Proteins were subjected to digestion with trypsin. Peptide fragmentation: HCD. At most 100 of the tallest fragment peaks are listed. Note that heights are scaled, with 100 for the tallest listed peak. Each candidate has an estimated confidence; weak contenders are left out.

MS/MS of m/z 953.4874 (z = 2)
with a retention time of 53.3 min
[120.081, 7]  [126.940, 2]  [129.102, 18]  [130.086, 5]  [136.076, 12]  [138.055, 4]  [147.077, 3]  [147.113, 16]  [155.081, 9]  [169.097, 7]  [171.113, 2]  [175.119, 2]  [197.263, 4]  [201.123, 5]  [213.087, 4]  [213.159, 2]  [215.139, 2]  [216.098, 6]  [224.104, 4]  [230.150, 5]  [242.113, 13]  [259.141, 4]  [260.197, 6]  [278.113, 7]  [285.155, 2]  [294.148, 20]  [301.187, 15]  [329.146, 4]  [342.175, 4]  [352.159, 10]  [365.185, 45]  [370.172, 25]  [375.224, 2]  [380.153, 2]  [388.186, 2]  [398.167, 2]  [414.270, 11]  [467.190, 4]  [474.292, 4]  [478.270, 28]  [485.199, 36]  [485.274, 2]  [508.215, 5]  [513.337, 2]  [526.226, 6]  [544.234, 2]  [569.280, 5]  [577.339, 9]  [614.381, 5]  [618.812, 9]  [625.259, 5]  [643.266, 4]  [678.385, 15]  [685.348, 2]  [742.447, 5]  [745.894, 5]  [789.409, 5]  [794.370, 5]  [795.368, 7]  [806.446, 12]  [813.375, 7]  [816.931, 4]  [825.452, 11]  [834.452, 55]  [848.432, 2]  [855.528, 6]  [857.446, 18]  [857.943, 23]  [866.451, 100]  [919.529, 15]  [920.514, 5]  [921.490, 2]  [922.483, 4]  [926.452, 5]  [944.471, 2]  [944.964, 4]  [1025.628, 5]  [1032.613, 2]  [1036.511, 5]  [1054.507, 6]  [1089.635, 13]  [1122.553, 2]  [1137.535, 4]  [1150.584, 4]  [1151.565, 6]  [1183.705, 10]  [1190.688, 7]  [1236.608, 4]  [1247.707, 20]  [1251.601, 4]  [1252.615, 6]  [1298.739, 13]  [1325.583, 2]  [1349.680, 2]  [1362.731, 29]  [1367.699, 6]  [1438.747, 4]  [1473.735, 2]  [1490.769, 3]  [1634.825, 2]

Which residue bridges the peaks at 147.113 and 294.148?
Gap 147.035: methionine (M) with oxidation, residue mass 147.035.

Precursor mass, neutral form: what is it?
1904.960 Da, obtained as 2 × (m/z − 1.00728).

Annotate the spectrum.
{"y1+ +K": 147.113, "y2+ +M[+15.9949]": 294.148, "y3+ +A": 365.185, "y4+ +I": 478.270, "y5+ +V": 577.339, "y6+ +T": 678.385, "y7+ +Q": 806.446, "y8+ +L": 919.529, "y9+ +L": 1032.613, "y10+ +G": 1089.635, "y11+ +T": 1190.688, "y12+ +G": 1247.707, "y13+ +N[+0.9840]": 1362.731, "y14++ +Q": 745.894, "y15++ +S": 789.409, "y17++ +PG": 866.451, "b4+": 329.146, "b6+ +SQ": 544.234, "y1-H2O+": 129.102, "y1-NH3+": 130.086, "y2-CH4SO+": 230.150, "y3-CH4SO+": 301.187, "y4-CH4SO+": 414.270, "y5-CH4SO+": 513.337, "y7-CH4SO+": 742.447, "y8-CH4SO+": 855.528, "y12-CH4SO+": 1183.705, "y13-CH4SO+": 1298.739, "y17-CH4SO++": 834.452, "y17-H2O++": 857.446, "y17-NH3++": 857.943, "b5-H2O+": 398.167, "b6-H2O+": 526.226, "a2+": 147.077, "parent-CH4SO++": 921.490, "parent-H2O++": 944.471, "parent-NH3++": 944.964, "int(PG)": 155.081, "int(GL)": 171.113, "int(TV)": 201.123, "int(VI)": 213.159, "int(SQ)": 216.098, "int(SPG-H2O)": 224.104, "int(SPG)": 242.113, "int(PGSQ)": 370.172, "int(PGSQN[+0.9840])": 485.199}

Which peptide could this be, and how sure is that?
{"SSPGSQN[+0.9840]GTGLLQTVIAM[+15.9949]K": "99%"}

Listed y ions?
y1, y2, y3, y4, y5, y6, y7, y8, y9, y10, y11, y12, y13, y14, y15 and y17.

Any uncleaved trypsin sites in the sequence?
None.

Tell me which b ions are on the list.
b4 and b6.